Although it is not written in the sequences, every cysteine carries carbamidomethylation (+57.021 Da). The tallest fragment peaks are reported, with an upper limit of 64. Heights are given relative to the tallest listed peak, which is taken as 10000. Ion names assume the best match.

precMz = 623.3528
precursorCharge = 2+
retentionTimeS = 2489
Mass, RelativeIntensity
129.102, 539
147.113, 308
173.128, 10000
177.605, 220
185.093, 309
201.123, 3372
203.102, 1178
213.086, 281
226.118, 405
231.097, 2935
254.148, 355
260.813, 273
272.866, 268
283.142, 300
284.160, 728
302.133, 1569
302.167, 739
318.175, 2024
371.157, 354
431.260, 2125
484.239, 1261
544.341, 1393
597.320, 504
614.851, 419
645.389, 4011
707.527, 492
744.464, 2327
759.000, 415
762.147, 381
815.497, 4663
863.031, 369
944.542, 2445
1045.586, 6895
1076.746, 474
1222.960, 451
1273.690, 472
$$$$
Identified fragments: y1 +K (147.113) | y3 +GN (318.175) | y4 +L (431.260) | y5 +I (544.341) | y6 +T (645.389) | y7 +V (744.464) | y8 +A (815.497) | y9 +E (944.542) | y10 +T (1045.586) | b2 +SI (201.123) | b3 +T (302.167) | y1-H2O (129.102) | b3-H2O (284.160) | b5-H2O (484.239) | a2 (173.128) | precursor-NH3²⁺ (614.851) | int. TE-CO (203.102) | int. TE-H2O (213.086) | int. TE (231.097) | int. TEA (302.133)
Rank 1: SITEAVTILGNK, firm, 99%
Elemental formula: C54H96N14O19
Protein's organism: Homo sapiens
Neutral mass: 1244.691 Da

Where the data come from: The analysed material came from Homo sapiens. Fragment ions were generated by HCD.